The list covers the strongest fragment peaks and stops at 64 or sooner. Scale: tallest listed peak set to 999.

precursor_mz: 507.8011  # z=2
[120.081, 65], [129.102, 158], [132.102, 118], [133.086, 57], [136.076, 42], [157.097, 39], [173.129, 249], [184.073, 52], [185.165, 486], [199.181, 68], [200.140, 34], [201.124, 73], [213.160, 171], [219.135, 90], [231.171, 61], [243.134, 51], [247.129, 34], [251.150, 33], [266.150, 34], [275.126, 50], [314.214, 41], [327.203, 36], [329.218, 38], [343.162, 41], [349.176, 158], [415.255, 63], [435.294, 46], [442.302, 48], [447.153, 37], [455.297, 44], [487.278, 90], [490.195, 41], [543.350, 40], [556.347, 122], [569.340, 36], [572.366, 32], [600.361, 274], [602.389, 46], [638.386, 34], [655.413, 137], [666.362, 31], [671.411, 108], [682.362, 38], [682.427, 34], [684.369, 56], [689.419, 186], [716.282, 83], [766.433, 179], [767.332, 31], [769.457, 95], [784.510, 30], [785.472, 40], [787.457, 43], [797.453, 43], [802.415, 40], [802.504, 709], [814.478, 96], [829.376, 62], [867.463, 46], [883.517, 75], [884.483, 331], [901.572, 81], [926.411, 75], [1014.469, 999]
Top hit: SLKNLVNNL [0.98]
Monoisotopic mass: 1013.5869 Da; Matched intensity: 15%; Bond coverage: 6 of 8; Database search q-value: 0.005; From protein: Myeloid cell nuclear differentiation antigen (MNDA, P41218); Location: 74-82; Taxon: Homo sapiens; Order not shown by the fragments: S1-L2, N4-L5
Fragment matches: a2 (173.129), b6 (655.413), b5 (556.347), y1 (132.102), y7 (814.478), b7 (769.457), b2 (201.124), y7-NH3 (797.453), y3-NH3 (343.162), b3 (329.218), b6-NH3 (638.386)

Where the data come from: The biological material was derived from Homo sapiens. Recorded for this sample: material: primary tumor tissue (colon); clinical group: colorectal adenocarcinoma; extract: HLA class I peptides (W6/32 immunoprecipitation). Data were acquired on peptides that had not been treated with a protease. Spectrometer: Orbitrap Ascend.